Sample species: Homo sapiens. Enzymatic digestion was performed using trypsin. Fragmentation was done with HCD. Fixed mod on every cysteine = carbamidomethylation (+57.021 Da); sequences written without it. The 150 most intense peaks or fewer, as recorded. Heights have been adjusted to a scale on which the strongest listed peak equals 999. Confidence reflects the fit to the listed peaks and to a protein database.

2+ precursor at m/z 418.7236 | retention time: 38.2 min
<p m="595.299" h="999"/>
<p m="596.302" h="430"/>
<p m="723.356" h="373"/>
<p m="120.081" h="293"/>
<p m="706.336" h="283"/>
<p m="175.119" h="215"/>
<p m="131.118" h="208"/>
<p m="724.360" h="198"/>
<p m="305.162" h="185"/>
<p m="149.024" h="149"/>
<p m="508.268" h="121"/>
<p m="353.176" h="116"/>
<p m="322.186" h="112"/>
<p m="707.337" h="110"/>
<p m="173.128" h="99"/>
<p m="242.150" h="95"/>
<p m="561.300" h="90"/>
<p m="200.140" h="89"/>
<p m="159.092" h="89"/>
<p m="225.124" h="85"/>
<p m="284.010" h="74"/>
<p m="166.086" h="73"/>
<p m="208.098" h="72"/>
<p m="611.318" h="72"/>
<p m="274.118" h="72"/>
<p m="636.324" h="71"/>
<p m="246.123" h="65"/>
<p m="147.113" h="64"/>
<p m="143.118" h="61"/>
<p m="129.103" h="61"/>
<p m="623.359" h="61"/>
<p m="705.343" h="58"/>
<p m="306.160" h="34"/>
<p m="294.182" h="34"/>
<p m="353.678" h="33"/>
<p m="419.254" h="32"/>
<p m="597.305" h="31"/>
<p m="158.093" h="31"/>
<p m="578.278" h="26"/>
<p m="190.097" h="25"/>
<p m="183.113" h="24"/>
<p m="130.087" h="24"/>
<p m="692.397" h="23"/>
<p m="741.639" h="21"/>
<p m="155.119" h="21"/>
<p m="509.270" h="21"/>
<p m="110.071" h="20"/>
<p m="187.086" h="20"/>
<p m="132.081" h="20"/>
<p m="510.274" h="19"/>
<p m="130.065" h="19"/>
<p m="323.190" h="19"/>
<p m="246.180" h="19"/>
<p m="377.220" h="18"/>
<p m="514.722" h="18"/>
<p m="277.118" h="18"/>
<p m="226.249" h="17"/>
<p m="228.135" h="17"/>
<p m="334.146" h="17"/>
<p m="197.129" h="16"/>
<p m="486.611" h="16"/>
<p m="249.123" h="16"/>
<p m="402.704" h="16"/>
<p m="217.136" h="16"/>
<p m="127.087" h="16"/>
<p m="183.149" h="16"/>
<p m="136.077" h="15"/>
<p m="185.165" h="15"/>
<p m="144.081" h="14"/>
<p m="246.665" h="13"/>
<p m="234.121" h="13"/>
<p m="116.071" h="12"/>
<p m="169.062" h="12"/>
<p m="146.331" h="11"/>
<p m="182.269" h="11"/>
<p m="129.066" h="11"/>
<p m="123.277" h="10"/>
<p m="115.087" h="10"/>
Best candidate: IQSWFR
Confidence in the match: 80%
Alternatives: LQSWFR (prob. 15%)
The sequence fits with Ile and with Leu.
Assignments under the best match: y1 at 175.119, y2 at 322.186, y3 at 508.268, y4 at 595.299, y5 at 723.356, b2 at 242.150, y1-NH3 at 158.093, y2-NH3 at 305.162, y4-NH3 at 578.278, y5-H2O at 705.343, y5-NH3 at 706.336, y5-H2O++ at 353.176, b2-NH3 at 225.124, internal SW-CO at 246.123, internal SW at 274.118, imm F at 120.081, imm W at 159.092, y2 M+1 at 323.190, y5-H2O++ M+1 at 353.678, y3 M+1 at 509.270, y4 M+1 at 596.302, y4 M+2 at 597.305, y5-NH3 M+1 at 707.337, y5 M+1 at 724.360